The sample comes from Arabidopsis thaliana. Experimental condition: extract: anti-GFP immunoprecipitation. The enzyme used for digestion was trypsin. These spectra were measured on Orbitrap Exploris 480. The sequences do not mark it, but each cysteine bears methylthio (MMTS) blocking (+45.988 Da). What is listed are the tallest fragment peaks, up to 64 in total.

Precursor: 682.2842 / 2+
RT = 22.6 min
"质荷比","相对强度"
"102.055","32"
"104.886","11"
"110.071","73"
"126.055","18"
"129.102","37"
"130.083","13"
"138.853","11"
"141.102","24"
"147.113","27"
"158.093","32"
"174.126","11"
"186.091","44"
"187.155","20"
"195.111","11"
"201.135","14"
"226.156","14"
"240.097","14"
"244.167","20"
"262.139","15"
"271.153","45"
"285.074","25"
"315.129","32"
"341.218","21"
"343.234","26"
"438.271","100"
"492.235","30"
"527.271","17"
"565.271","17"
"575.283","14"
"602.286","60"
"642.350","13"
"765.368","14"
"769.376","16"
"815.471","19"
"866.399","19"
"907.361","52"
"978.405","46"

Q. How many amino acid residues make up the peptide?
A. 13 amino acid residues.

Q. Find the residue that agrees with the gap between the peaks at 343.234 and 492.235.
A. Between the peaks lies a gap of 149.001, matching cysteine (C) with methylthio (MMTS) blocking, for which the residue mass is 148.997.

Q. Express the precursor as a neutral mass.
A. 1362.554 Da = 2 × (m/z − 1.00728).

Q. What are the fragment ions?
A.
m/z 147.113: y1
m/z 343.234: y3
m/z 492.235: y4
m/z 907.361: y8
m/z 978.405: y9
m/z 186.091: b2
m/z 315.129: b3
m/z 129.102: y1-H2O
m/z 158.093: a2
m/z 102.055: imm(E)

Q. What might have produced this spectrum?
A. NAEAAGNEDCPVK 0.99